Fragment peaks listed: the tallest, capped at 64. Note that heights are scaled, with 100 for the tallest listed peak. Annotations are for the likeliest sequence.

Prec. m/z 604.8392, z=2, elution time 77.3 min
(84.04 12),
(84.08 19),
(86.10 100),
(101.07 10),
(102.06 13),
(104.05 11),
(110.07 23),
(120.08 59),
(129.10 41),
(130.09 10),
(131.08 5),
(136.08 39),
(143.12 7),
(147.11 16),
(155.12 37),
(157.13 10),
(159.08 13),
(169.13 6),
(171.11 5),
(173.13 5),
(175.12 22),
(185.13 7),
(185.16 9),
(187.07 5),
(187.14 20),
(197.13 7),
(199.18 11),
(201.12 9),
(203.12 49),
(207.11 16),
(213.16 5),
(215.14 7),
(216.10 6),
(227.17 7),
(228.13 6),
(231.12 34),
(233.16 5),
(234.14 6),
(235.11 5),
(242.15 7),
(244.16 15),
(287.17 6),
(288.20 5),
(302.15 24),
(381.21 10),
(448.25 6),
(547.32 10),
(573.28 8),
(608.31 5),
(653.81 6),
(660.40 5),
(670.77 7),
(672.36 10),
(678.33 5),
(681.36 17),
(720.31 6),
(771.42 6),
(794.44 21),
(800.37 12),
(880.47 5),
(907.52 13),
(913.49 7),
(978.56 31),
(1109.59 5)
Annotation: 147.11 [y1 +K], 234.14 [y2 +S], 381.21 [y3 +F], 681.36 [y6 +NSV], 794.44 [y7 +I], 907.52 [y8 +L], 978.56 [y9 +A], 1109.59 [y10 +M], 231.12 [b2 +VM], 302.15 [b3 +A], 129.10 [y1-H2O], 130.09 [y1-NH3], 203.12 [a2], 157.13 [internal AL-CO], 185.13 [internal AL], 199.18 [internal LI-CO], 207.11 [internal FS-CO], 227.17 [internal LI], 228.13 [internal IN], 235.11 [internal FS], 84.08 [K-NH3 immonium], 86.10 [L/I immonium], 104.05 [M immonium], 120.08 [F immonium]
What it could be:
1) VMALINSVFSK	confident, 99%
Chemical formula: C55H93N13O15S; Calculated monoisotopic mass: 1207.6635 Da; Error: +0.3 ppm; Backbone bonds with an ion: 8 of 10; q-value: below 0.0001; Protein match: STI1 domain-containing protein (100680118, A0A7M7HAW2); Taxon: Nasonia vitripennis; Neutral mass: 1207.664 Da; Order taken from the database: N6-V8
Likely interfering peptide: SAGVVAGQEVAAVVAEEPK, charge 3, m/z 604.32; its peaks: 159.08 [b2], 216.10 [b3], 244.16 [y2], 573.28 [y5], 672.36 [y6], 913.49 [y9]

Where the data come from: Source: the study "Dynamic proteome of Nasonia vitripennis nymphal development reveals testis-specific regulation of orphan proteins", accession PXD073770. In terms of species, the sample is from Nasonia vitripennis. The enzyme used for digestion was trypsin. For these measurements the instrument was Q Exactive HF.